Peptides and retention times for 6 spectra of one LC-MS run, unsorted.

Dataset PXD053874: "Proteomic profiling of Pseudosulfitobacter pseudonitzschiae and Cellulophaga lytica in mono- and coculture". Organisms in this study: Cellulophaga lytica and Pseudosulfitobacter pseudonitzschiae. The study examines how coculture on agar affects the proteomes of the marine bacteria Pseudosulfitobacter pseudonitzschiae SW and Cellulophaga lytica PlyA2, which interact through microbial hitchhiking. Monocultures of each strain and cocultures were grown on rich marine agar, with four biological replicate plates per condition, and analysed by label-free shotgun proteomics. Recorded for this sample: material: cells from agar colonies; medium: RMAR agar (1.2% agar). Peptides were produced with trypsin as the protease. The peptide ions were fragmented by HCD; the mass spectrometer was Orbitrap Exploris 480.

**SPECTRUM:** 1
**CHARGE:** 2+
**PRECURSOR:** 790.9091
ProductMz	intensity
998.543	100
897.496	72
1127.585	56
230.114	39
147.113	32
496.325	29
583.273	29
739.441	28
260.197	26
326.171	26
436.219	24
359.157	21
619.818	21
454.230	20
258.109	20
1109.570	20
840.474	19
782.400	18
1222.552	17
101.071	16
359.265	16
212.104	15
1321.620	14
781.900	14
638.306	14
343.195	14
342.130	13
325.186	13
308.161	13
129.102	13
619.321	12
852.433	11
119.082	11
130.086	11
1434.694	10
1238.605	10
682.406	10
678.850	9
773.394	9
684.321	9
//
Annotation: 998.543 is y9, 897.496 is y8, 1127.585 is y10, 230.114 is internal TQ, 147.113 is y1, 496.325 is y4, 583.273 is b5, 260.197 is y2, 326.171 is b3, 436.219 is b4-H2O, 359.157 is internal TQE, 619.818 is y11-NH3++, 454.230 is b4, 258.109 is internal QE, 1109.570 is y10-H2O, 840.474 is y7, 782.400 is p-NH3++, 1222.552 is b11, 101.071 is imm(Q), 359.265 is y3, 212.104 is internal TQ-H2O, 1321.620 is b12, 781.900 is p-H2O++, 308.161 is b3-H2O, 129.102 is y1-H2O, 619.321 is y11-H2O++, 130.086 is y1-NH3, 1434.694 is b13, 682.406 is y5, 678.850 is y12++, 684.321 is b6
Putative peptide: [Gln->pyro-Glu]-QLTQETGTGWHVIK
Confidence: very strong
RT: 30.0 min

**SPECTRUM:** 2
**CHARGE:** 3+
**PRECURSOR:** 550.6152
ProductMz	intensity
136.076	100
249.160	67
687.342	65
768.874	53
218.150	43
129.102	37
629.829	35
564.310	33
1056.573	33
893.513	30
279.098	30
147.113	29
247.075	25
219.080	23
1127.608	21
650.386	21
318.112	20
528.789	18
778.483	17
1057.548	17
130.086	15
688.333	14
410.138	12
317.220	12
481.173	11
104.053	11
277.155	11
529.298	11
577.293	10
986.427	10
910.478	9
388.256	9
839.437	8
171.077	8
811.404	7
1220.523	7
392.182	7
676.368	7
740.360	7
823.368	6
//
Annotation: 136.076 is imm(Y), 249.160 is a2, 687.342 is y12++, 768.874 is y13++, 218.150 is y2, 129.102 is y1-H2O, 629.829 is y11++, 564.310 is y10++, 1056.573 is y9, 893.513 is y8, 279.098 is internal YD, 147.113 is y1, 247.075 is internal DM, 219.080 is internal DM-CO, 1127.608 is y10, 650.386 is y6, 318.112 is internal DMA, 528.789 is y9++, 778.483 is y7, 130.086 is y1-NH3, 410.138 is internal YDM, 317.220 is y3, 481.173 is internal YDMA, 104.053 is imm(M), 277.155 is b2, 388.256 is y4, 392.182 is b3
Putative peptide: IYDMAYDKVYAVAK
Confidence: very strong
RT: 27.7 min

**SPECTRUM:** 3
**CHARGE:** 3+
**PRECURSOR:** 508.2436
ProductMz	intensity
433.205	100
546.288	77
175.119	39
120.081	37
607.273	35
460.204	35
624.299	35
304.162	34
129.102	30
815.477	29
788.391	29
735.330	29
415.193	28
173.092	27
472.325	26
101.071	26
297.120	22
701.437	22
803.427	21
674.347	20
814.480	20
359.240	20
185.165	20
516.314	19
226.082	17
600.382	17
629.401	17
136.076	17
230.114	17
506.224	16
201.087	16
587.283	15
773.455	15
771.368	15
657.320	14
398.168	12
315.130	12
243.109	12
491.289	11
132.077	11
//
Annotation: 433.205 is y3, 546.288 is y4, 175.119 is y1, 120.081 is imm(F), 607.273 is b5, 460.204 is b4, 304.162 is y2, 788.391 is y6, 735.330 is b6, 415.193 is y3-H2O, 173.092 is b3++, 101.071 is imm(Q), 674.347 is y5, 771.368 is y6-NH3, 657.320 is y5-NH3, 243.109 is internal QN
Putative peptide: KSEDFQNQIEER
Confidence: very strong
Likely interfering peptide: EANTQLAIR (2+), giving 201.087 is b2, 315.130 is b3, 359.240 is y3, 472.325 is y4, 600.382 is y5, 815.477 is y7
RT: 16.6 min

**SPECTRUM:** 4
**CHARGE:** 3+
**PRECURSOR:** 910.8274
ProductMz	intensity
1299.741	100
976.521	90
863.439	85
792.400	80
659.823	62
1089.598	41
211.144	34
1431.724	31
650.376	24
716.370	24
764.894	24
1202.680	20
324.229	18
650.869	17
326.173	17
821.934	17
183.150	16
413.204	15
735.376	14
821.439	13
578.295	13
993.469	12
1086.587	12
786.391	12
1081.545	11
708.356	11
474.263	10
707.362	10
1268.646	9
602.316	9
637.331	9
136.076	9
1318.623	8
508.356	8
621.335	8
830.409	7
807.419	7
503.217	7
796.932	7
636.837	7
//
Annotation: 1299.741 is y12, 976.521 is y9, 863.439 is y8, 792.400 is y7, 659.823 is b11++, 1089.598 is y10, 211.144 is internal PL, 1431.724 is b12, 650.376 is y12++, 716.370 is b12++, 764.894 is b13++, 1202.680 is y11, 324.229 is internal IPL, 326.173 is internal PLD, 821.934 is b14++ M+1, 183.150 is internal PL-CO, 413.204 is internal SPLD, 735.376 is y6, 821.439 is b14++, 993.469 is b8, 474.263 is y4, 707.362 is b12-H2O++, 602.316 is b10++, 136.076 is imm(Y), 1318.623 is b11, 621.335 is y5, 503.217 is b4
Putative peptide: YPQNKFQSPLDIPLILAGNFGELR
Confidence: very strong
RT: 54.5 min

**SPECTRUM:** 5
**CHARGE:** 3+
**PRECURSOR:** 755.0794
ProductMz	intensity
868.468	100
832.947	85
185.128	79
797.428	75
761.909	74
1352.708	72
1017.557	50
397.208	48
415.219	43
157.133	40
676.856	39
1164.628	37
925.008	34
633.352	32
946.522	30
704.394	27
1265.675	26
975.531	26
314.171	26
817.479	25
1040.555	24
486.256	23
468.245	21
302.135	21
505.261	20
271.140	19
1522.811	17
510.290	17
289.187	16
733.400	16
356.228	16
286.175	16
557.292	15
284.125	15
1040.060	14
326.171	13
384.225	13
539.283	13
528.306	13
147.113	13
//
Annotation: 868.468 is y18++, 832.947 is y17++, 185.128 is b2, 797.428 is y16++, 761.909 is y15++, 1352.708 is y13, 1017.557 is y10, 397.208 is b4-H2O, 415.219 is b4, 157.133 is a2, 676.856 is y13++, 1164.628 is y11, 925.008 is y19++, 633.352 is y6, 946.522 is y9, 704.394 is y7, 1265.675 is y12, 975.531 is y20++, 314.171 is b3, 817.479 is y8, 1040.555 is y21++ M+1, 302.135 is internal AET, 505.261 is y5, 271.140 is internal AAAG, 1522.811 is y15, 510.290 is b5-H2O, 289.187 is y3, 733.400 is y14++, 286.175 is a3, 284.125 is internal AET-H2O, 1040.060 is y21++, 528.306 is b5, 147.113 is y1
Putative peptide: IAETLAAAGISTFAELAKTDAAK
Confidence: very strong
RT: 45.2 min

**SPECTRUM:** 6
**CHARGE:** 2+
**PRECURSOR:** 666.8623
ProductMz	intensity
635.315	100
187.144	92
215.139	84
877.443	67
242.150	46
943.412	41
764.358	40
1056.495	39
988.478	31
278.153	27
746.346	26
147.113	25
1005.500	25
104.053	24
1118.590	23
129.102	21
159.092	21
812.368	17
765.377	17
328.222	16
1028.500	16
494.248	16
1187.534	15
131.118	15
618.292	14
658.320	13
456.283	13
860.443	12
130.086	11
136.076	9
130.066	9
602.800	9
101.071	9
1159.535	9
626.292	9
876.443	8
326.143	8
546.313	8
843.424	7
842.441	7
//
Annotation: 635.315 is y5, 187.144 is a2, 215.139 is b2, 877.443 is y7, 242.150 is internal LQ, 764.358 is y6, 988.478 is y8-NH3, 746.346 is y6-H2O, 147.113 is y1, 1005.500 is y8, 1118.590 is y9, 129.102 is y1-H2O, 328.222 is b3, 494.248 is y8-H2O++, 618.292 is y5-NH3, 456.283 is b4, 130.086 is y1-NH3, 136.076 is imm(Y), 101.071 is imm(Q), 326.143 is internal PNN
Putative peptide: TLLQIEPNNYK
Confidence: very strong
Likely interfering peptide: ENRPEWMIMK (2+), giving 278.153 is y2, 626.292 is b5, 812.368 is b6, 943.412 is b7, 1056.495 is b8, 1187.534 is b9
RT: 28.3 min